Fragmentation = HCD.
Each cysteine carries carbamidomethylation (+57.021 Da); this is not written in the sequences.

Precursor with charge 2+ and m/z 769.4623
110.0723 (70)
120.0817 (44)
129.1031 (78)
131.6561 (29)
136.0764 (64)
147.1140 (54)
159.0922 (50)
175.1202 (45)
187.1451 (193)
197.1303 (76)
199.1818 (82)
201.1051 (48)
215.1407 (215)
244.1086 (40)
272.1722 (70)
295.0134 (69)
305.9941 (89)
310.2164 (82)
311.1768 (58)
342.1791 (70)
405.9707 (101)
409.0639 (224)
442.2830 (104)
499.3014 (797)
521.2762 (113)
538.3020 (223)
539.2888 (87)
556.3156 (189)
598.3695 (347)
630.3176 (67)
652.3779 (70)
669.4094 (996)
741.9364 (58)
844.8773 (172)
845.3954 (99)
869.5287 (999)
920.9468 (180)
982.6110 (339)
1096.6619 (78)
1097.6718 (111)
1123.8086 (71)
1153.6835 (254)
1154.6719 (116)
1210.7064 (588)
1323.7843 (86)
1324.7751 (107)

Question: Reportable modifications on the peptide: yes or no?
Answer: Negative.

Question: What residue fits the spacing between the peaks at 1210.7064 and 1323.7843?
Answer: It works out to 113.0779, which fits leucine or isoleucine (L/I) (residue mass 113.0841).

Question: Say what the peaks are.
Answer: 175.1202: y1, 187.1451: a2, 197.1303: b2-H2O, 215.1407: b2, 310.2164: b3-H2O, 342.1791: int(LGGN), 442.2830: y4, 499.3014: y5, 538.3020: b6-H2O, 539.2888: b6-NH3, 556.3156: b6, 598.3695: y6, 652.3779: b7-NH3, 669.4094: y7, 869.5287: y9, 982.6110: y10, 1096.6619: y11, 1153.6835: y12, 1210.7064: y13, 1323.7843: y14

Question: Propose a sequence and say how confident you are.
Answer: LTLGGNLTVAVGPLGR
Probability: 99%

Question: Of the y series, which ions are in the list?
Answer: y1, y4, y5, y6, y7, y9, y10, y11, y12, y13 and y14.